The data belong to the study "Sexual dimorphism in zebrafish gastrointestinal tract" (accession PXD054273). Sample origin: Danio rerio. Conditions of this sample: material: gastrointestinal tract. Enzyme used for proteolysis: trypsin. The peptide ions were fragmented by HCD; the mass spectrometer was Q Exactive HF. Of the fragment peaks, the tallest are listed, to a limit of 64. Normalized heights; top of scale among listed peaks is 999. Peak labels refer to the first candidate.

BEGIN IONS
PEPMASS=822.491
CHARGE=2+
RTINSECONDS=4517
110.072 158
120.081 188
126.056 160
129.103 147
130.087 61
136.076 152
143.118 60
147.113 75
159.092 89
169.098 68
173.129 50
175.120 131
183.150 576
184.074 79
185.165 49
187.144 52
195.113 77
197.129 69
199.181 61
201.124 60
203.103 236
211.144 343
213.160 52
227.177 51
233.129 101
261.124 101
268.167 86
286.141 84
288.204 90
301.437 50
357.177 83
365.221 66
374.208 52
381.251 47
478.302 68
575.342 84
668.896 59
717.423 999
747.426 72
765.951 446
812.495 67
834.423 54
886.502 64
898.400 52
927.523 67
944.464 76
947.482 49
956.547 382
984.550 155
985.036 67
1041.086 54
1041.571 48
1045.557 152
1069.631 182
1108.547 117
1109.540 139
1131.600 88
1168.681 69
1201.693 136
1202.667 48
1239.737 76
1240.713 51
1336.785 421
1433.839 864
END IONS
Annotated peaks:
* 175.12 = y(1)
* 956.55 = y(8)
* 1069.63 = y(9)
* 1239.74 = y(11)
* 1336.79 = y(12)
* 668.90 = y(12)++
* 1433.84 = y(13)
* 717.42 = y(13)++
* 765.95 = y(14)++
* 211.14 = b(2)
* 183.15 = a(2)
* 169.10 = int. PA
* 173.13 = int. LS-CO
* 185.17 = int. VL-CO
* 195.11 = int. PP
* 199.18 = int. LL-CO
* 201.12 = int. LS
* 213.16 = int. VL
* 227.18 = int. LL
* 268.17 = int. PAV
* 365.22 = int. PPAV
* 381.25 = int. PAVL
* 478.30 = int. PPAVL
Hits: {"LPPPAVLPLLEELSR": "99%"}
Modified residues: none; Share of listed intensity explained: 58%; Bond coverage: 7 of 14; Protein match: KIAA0007-like protein (wdr43, Q8JHG6); Residues: 480-494; Observed mass: 1642.967 Da; Order not shown by the fragments: A5-V6, P8-S14